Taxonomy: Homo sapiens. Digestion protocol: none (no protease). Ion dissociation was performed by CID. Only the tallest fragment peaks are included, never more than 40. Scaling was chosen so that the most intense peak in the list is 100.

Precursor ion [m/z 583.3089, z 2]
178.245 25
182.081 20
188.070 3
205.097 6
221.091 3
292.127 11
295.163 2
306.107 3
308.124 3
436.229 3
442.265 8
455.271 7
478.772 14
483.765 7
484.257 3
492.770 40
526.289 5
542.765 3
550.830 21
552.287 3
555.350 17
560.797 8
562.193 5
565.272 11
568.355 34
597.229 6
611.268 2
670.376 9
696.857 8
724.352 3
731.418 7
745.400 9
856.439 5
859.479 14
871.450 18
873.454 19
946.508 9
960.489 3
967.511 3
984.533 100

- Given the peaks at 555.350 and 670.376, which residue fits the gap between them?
  The observed gap, 115.026, agrees with the residue mass of aspartate (D), 115.027.

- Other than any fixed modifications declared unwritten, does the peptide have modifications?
  No.

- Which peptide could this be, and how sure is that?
  KALELDSNLY
Posterior probability: 99%

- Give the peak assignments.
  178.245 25 n/a
182.081 20 y1
188.070 3 n/a
205.097 6 n/a
221.091 3 n/a
292.127 11 n/a
295.163 2 y2
306.107 3 n/a
308.124 3 n/a
436.229 3 b8^2
442.265 8 b4
455.271 7 n/a
478.772 14 n/a
483.765 7 b9-H2O^2
484.257 3 b9-NH3^2
492.770 40 b9^2
526.289 5 n/a
542.765 3 n/a
550.830 21 n/a
552.287 3 n/a
555.350 17 b5
560.797 8 n/a
562.193 5 n/a
565.272 11 n/a
568.355 34 n/a
597.229 6 n/a
611.268 2 y5
670.376 9 b6
696.857 8 n/a
724.352 3 y6
731.418 7 n/a
745.400 9 n/a
856.439 5 n/a
859.479 14 n/a
871.450 18 b8
873.454 19 n/a
946.508 9 n/a
960.489 3 n/a
967.511 3 b9-NH3
984.533 100 b9

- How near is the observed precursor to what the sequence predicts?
  The computed m/z is 583.3086; the error is therefore +0.5 ppm.

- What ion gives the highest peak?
  m/z 984.533 represents b9, namely the first 9 residues (KALELDSNL), charge 1+.

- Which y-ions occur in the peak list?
  y1, y2, y5 and y6.